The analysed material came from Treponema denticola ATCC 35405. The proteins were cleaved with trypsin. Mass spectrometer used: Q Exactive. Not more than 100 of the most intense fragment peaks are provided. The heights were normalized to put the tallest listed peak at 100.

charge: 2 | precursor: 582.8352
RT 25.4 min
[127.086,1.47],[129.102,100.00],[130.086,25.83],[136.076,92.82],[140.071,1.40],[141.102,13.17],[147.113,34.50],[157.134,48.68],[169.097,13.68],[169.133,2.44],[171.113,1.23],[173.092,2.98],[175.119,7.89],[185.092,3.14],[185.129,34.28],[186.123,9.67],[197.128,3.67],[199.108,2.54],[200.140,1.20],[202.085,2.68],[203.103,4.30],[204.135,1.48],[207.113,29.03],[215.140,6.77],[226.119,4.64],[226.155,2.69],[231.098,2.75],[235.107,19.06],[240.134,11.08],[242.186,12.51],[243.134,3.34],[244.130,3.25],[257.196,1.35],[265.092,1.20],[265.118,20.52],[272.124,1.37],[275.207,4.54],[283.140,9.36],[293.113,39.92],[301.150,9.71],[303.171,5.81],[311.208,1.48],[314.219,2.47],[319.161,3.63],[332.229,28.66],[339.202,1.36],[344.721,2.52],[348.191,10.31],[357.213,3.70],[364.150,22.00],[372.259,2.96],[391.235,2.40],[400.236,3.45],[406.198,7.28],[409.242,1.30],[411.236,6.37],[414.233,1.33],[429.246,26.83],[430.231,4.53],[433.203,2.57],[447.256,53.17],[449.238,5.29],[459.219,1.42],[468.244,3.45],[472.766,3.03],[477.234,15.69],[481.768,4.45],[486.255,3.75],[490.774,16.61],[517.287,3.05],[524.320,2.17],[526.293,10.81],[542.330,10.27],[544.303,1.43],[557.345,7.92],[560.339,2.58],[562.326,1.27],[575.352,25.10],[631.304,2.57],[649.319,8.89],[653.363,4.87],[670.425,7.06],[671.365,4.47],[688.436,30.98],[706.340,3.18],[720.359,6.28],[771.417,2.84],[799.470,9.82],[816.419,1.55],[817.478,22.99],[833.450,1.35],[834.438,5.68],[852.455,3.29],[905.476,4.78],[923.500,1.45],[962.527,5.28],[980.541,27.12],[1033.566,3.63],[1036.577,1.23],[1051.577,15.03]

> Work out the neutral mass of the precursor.
Applying (m/z − 1.00728) × 2 yields 1163.656 Da.

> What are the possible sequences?
IAYEIKDGKK
Confidence: high

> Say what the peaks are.
147.113 y1, 275.207 y2, 332.229 y3, 447.256 y4, 575.352 y5, 688.436 y6, 344.721 y6++, 817.478 y7, 409.242 y7++, 980.541 y8, 490.774 y8++, 1051.577 y9, 526.293 y9++, 185.129 b2, 348.191 b3, 477.234 b4, 129.102 y1-H2O, 130.086 y1-NH3, 257.196 y2-H2O, 314.219 y3-H2O, 429.246 y4-H2O, 430.231 y4-NH3, 557.345 y5-H2O, 670.425 y6-H2O, 799.470 y7-H2O, 400.236 y7-H2O++, 962.527 y8-H2O, 481.768 y8-H2O++, 1033.566 y9-H2O, 517.287 y9-H2O++, 459.219 b4-H2O, 816.419 b7-NH3, 157.134 a2, 449.238 a4, 186.123 internal GK, 207.113 internal AY-CO, 215.140 internal EI-CO, 235.107 internal AY, 242.186 internal IK, 243.134 internal EI, 244.130 internal KD, 265.118 internal YE-CO, 293.113 internal YE, 301.150 internal KDG, 357.213 internal IKD, 364.150 internal AYE, 406.198 internal YEI, 414.233 internal IKDG, 486.255 internal EIKD, 136.076 Imm-Y

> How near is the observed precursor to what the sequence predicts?
m/z calculated: 582.8348. Resulting error: +0.7 ppm.

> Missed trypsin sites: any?
Uncut after K6 and K9; total 2.

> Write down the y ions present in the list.
y1, y2, y3, y4, y5, y6, y7, y8 and y9.

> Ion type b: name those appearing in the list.
b2, b3 and b4.